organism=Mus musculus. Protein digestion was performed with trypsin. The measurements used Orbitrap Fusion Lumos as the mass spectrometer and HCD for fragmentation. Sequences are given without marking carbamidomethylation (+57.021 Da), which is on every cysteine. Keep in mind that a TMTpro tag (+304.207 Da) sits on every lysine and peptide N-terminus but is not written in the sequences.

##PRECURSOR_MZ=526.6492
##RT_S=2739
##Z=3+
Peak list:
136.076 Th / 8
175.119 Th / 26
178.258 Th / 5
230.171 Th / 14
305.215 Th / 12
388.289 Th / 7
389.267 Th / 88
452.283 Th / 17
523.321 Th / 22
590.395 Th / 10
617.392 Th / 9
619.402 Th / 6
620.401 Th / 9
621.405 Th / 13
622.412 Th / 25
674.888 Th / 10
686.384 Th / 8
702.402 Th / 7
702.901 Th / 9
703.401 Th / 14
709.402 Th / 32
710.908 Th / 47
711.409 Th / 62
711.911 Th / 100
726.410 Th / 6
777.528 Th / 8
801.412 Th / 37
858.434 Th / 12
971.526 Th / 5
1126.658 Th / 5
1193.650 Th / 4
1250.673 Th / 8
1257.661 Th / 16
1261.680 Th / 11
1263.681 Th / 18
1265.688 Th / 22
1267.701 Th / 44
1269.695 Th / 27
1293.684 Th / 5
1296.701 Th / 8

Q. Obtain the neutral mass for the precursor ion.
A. In daltons, 1576.926, from (m/z − 1.00728) × 3.

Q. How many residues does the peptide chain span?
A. The peptide is 8 residues long.

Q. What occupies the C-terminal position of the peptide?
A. Arginine [R].

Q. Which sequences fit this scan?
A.
  FAYDGLKR (prob. 99%)

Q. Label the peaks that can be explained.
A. 389.267: y4++, 801.412: b4, 175.119: y1, 523.321: b2, 452.283: b1, 305.215: tag ion, 858.434: b5, 590.395: y2-NH3, 136.076: Imm-Y, 686.384: b3, 777.528: y4, 1126.658: y7, 971.526: b6